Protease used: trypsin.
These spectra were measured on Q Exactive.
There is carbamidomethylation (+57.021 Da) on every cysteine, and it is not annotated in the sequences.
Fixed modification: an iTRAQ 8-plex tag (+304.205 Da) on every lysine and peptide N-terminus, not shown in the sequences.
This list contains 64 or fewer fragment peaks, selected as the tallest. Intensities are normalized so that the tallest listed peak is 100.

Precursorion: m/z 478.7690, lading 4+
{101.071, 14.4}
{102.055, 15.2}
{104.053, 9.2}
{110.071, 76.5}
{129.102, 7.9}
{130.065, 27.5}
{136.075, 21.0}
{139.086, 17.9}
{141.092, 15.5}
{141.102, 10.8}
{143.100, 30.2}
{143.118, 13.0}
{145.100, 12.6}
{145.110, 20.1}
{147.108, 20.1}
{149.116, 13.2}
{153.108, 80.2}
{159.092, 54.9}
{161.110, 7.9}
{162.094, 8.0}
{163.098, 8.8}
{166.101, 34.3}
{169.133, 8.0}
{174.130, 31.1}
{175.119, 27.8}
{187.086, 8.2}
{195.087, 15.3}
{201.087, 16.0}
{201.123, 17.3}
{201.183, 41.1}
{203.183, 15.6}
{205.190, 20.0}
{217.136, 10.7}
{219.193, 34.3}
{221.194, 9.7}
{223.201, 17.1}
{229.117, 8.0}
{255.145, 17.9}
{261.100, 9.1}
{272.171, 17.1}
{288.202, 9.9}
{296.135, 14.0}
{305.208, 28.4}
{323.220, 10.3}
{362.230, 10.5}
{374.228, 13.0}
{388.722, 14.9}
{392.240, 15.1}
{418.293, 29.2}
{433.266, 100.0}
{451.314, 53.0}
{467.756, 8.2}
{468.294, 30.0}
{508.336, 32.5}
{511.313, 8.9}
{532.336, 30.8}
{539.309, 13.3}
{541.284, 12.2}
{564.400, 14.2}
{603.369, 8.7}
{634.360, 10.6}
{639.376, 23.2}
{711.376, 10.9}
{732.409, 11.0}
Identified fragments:
451.31,y1
508.34,y2
639.38,y3
388.72,y4++
467.76,y6++
541.28,y7++
433.27,b1
532.34,b2
603.37,b3
732.41,b4
296.14,int. TGH
101.07,imm Q
102.06,imm E
104.05,imm M
110.07,imm H
305.21,intact tag
First choice: QVAEVFTGHMGK
Certainty: 99%
Molecular formula: C71[13C]14H138N22[15N]2O23S
Mass error: -1.5 ppm
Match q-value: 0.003
Observed mass: 1911.047 Da
Cleavage: one end was not made by the enzyme
Order taken from the database: T7-G8